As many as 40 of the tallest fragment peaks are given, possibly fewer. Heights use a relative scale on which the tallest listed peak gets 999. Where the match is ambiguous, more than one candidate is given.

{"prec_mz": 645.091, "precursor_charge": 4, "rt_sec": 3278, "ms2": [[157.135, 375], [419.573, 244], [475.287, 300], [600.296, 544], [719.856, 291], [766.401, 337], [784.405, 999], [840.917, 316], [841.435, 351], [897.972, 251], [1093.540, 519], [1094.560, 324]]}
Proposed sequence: EKSPSAIAILETMIENFEVAEKK
ID confidence: good
Formula: C114H189N27O38S; Calculated mass: 2576.3408 Da; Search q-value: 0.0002; From protein: Fumarate hydratase (CPZ25_001690, A0A4P9C461); Residues: 39-61; Species: Eubacterium maltosivorans; Precursor neutral mass: 2576.335 Da
Identified fragments: 475.287 y4, 600.296 b6, 719.856 y12^2+, 766.401 b8-18, 784.405 b8, 840.917 y14^2+, 1093.540 y9

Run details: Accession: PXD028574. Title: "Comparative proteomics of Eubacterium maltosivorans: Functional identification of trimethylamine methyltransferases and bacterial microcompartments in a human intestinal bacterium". Organism of origin: Eubacterium maltosivorans. Recorded for this sample: material: cells; medium: basal medium with 2.5 g/L peptone and 2.5 g/L yeast extract; time: late exponential phase. The protein sample was treated with trypsin for digestion. Note that the data were acquired on Orbitrap Exploris 480 with HCD fragmentation.